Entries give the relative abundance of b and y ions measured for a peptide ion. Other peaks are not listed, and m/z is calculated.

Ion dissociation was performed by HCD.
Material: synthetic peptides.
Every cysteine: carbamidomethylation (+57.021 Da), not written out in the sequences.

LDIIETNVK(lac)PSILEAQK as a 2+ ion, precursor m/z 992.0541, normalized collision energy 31
	147.113: 31 <y1>
	229.118: 37 <b2>
	275.171: 2 <y2>
	342.202: 74 <b3>
	346.208: 8 <y3>
	443.256: 17 <y8++>
	475.251: 32 <y4>
	584.329: 18 <b5>
	588.335: 43 <y5>
	598.332: 3 <b10++>
	685.377: 3 <b6>
	701.419: 10 <y6>
	788.451: 3 <y7>
	885.504: 100 <y8>
	935.512: 4 <y16++>
	1085.620: 61 <y9>
	1098.604: 1 <b9>
	1184.688: 16 <y10>
	1282.689: 1 <b11>
	1298.731: 16 <y11>
	1399.779: 26 <y12>
	1528.822: 11 <y13>

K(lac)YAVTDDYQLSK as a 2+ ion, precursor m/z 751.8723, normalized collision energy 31
	147.113: 10 <y1>
	234.145: 15 <y2>
	347.229: 14 <y3>
	364.187: 52 <b2>
	377.193: 1 <y6++>
	435.224: 100 <b3>
	475.287: 11 <y4>
	534.292: 5 <b4>
	570.283: 1 <y10++>
	635.340: 1 <b5>
	638.351: 22 <y5>
	753.378: 15 <y6>
	865.394: 5 <b7>
	868.405: 12 <y7>
	969.452: 55 <y8>
	1068.521: 25 <y9>
	1139.558: 73 <y10>
	1302.621: 12 <y11>

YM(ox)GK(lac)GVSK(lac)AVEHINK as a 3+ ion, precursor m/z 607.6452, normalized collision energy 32
	131.081: 1 <y2++>
	147.113: 100 <y1>
	261.156: 14 <y2>
	284.625: 1 <b4++>
	311.106: 20 <b2>
	368.127: 7 <b3>
	370.208: 12 <y6++>
	374.240: 13 <y3>
	506.244: 11 <b8++>
	511.299: 11 <y4>
	541.763: 8 <b9++>
	549.301: 7 <y9++>
	568.244: 7 <b4>
	591.297: 15 <b10++>
	625.265: 3 <b5>
	627.346: 7 <y11++>
	640.341: 13 <y5>
	739.410: 10 <y6>
	755.915: 12 <y13++>
	780.890: 3 <b13++>
	810.447: 28 <y7>
	811.365: 52 <b7>
	829.433: 1 <y14++>
	1010.563: 6 <y8>
	1011.482: 4 <b8>
	1082.519: 2 <b9>
	1097.595: 19 <y9>
	1253.685: 7 <y11>

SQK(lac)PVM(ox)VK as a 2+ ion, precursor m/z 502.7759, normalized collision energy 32
	147.113: 10 <y1>
	216.098: 46 <b2>
	246.181: 5 <y2>
	257.137: 1 <b4++>
	295.173: 2 <y5++>
	380.189: 1 <b6++>
	393.217: 14 <y3>
	395.231: 17 <y6++>
	416.214: 37 <b3>
	459.260: 2 <y7++>
	492.285: 5 <y4>
	513.267: 1 <b4>
	589.338: 100 <y5>
	612.335: 1 <b5>
	759.371: 1 <b6>
	789.454: 43 <y6>
	858.439: 1 <b7>

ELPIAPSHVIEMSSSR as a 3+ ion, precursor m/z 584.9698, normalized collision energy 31
	175.119: 18 <y1>
	218.611: 1 <y4++>
	243.134: 26 <b2>
	262.151: 3 <y2>
	340.187: 2 <b3>
	348.653: 1 <y6++>
	349.183: 6 <y3>
	423.229: 1 <b8++>
	436.215: 10 <y4>
	472.764: 9 <b9++>
	523.258: 18 <y9++>
	524.308: 1 <b5>
	566.774: 15 <y10++>
	567.255: 25 <y5>
	615.301: 59 <y11++>
	650.819: 100 <y12++>
	659.347: 1 <b12++>
	696.298: 32 <y6>
	707.361: 15 <y13++>
	746.379: 2 <b14++>
	755.888: 40 <y14++>
	809.382: 66 <y7>
	908.451: 18 <y8>
	944.520: 1 <b9>
	1045.510: 2 <y9>
	1057.604: 4 <b10>
	1132.542: 4 <y10>
	1229.594: 13 <y11>
	1300.631: 6 <y12>
	1413.715: 1 <y13>